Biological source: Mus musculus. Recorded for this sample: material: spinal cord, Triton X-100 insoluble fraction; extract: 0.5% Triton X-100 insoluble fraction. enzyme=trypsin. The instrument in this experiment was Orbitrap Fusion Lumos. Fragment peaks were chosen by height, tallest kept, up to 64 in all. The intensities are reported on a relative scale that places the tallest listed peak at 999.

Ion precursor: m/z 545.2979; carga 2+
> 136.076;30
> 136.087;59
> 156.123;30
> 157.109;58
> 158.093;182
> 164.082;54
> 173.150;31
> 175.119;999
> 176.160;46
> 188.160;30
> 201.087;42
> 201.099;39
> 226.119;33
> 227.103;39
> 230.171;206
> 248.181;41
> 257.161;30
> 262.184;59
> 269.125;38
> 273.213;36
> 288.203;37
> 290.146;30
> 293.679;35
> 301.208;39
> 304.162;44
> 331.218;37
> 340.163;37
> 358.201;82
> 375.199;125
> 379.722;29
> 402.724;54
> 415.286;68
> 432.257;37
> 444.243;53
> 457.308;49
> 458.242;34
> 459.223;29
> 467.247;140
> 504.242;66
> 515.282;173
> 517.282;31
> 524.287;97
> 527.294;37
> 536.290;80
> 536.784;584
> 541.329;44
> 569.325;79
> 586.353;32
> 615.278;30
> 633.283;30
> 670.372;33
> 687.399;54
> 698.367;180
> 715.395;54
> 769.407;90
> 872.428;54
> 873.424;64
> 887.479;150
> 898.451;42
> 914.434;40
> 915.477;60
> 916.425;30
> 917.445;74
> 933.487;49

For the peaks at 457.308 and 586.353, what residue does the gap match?
That is a gap of 129.045, so it matches glutamate (E) (residue mass 129.043).

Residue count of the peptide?
Residues: 7.

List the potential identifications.
1) [+229.1629]-AREEAER - 0.99

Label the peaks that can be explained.
- y1-H2O, 157.11
- y1-NH3, 158.09
- y1, 175.12
- int(EA), 201.09
- whole tag, 230.17
- a1, 273.21
- b1, 301.21
- y2, 304.16
- b4^2, 358.20
- y3, 375.20
- b2, 457.31
- b6^2, 458.24
- y4, 504.24
- prec-H2O^2, 536.29
- prec-NH3^2, 536.78
- b3-NH3, 569.33
- b3, 586.35
- y5-H2O, 615.28
- y5, 633.28
- a4, 687.40
- b4-NH3, 698.37
- b4, 715.40
- b5-NH3, 769.41
- a6, 887.48
- b6-NH3, 898.45
- b6, 915.48

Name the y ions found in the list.
y1, y2, y3, y4 and y5.

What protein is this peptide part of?
Plectin (Plec, Q9QXS1), residues 1768 to 1774 (shared; other genes: 1).